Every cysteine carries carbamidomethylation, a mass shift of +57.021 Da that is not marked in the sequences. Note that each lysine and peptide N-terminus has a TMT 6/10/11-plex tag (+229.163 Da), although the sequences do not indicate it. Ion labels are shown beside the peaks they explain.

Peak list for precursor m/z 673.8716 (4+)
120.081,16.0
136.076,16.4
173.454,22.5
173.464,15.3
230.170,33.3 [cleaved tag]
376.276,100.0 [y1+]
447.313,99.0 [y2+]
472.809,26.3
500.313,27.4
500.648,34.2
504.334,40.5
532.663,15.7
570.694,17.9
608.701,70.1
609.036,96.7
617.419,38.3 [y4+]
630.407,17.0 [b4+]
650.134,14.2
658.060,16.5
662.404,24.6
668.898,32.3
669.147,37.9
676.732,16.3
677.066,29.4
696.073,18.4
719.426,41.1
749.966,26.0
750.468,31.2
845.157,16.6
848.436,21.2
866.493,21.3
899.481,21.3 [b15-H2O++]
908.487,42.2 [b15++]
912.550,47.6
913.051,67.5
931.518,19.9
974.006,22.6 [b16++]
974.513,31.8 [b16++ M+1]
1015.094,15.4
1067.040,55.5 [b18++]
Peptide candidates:
1. SITVTQDEGIRPSTTMEGLAK	good, 90%
PTMs: only the fixed ones
Calculated mass: 2691.4519 Da
Error: +2.0 ppm
Bonds covered: 7 of 20
Organism: Homo sapiens
Measured neutral mass: 2691.457 Da
Stretches of unproven order: S1-V4, T5-T15

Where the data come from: This one is from Homo sapiens. The study asks why semen from a short ejaculatory abstinence gives better sperm quality and IVF outcomes. Normal men gave a semen sample after 3–7 days of abstinence and a second one after 1–3 hours, and sperm proteomes and protein lysine modifications were compared between the two abstinence periods. Conditions of this sample: material: sperm from semen; clinical group: normal. The enzyme used for digestion was trypsin. Instrument: Orbitrap Fusion (fragmentation by HCD).